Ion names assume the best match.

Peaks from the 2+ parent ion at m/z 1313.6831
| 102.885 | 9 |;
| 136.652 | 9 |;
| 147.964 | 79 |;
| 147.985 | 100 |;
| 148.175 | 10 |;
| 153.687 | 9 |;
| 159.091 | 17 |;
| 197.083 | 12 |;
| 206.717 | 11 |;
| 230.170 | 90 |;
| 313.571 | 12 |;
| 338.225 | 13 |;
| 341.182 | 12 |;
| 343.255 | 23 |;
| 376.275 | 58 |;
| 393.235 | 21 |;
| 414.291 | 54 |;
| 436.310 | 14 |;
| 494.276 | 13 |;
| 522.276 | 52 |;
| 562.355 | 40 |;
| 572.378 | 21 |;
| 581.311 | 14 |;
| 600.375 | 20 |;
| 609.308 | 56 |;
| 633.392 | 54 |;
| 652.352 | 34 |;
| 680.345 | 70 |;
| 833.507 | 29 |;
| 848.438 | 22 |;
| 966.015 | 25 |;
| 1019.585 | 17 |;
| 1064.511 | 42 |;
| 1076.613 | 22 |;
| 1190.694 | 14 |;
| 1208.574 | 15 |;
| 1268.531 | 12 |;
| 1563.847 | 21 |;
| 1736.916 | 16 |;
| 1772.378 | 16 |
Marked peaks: no assignments
Ranked matches: none found

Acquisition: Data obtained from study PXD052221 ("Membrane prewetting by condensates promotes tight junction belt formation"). The sample was prepared from Canis lupus familiaris. Conditions of this sample: strain: MDCK-II. Proteins were proteolysed with trypsin. Spectra were acquired on Orbitrap Fusion Lumos.